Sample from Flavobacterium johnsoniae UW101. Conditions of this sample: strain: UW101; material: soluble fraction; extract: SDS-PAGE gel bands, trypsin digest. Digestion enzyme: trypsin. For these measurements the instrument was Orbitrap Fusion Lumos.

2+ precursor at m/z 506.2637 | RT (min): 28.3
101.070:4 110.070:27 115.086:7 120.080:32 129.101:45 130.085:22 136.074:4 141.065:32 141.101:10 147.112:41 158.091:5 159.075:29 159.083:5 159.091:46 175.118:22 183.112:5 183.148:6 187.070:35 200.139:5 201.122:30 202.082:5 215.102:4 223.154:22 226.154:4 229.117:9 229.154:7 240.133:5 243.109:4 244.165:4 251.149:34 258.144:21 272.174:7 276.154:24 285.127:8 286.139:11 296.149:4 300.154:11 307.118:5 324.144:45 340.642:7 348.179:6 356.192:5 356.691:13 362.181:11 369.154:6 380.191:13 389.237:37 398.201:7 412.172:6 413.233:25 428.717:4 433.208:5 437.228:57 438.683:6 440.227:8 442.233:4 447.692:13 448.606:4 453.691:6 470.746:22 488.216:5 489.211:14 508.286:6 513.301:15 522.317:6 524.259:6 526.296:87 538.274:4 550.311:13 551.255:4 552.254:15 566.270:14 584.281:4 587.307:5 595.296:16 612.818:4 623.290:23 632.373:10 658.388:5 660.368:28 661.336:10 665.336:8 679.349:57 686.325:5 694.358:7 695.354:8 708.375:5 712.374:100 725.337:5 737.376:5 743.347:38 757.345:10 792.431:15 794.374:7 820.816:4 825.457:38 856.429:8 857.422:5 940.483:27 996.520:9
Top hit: ADLWHIEK [confident, 99%]
Formula: C47H70N12O13
Precursor error: -5.6 ppm
Matched intensity: 63%
Bond coverage: 7 of 7
Source protein: TonB-dependent receptor (Fjoh_1260, A5FKG9)
Residues the ladder does not order: none
Annotated peaks: 110.07: imm(H), 129.10: y1-H2O, 130.09: y1-NH3, 147.11: y1, 159.08: a2, 159.09: imm(W), 187.07: b2, 201.12: internal DL-CO, 223.15: internal HI-CO, 229.12: internal DL, 251.15: internal HI, 258.14: y2-H2O, 276.15: y2, 296.15: internal WH-CO, 300.15: b3, 324.14: internal WH, 348.18: y5-NH3²⁺, 356.69: y5²⁺, 362.18: internal HIE-H2O, 380.19: internal HIE, 389.24: y3, 413.23: y6²⁺, 433.21: b7²⁺, 437.23: internal LWH, 470.75: y7²⁺, 508.29: y4-H2O, 526.30: y4, 550.31: internal LWHI, 552.25: internal DLWH, 566.27: internal WHIE, 595.30: a5, 623.29: b5, 694.36: y5-H2O, 695.35: y5-NH3, 712.37: y5, 825.46: y6, 940.48: y7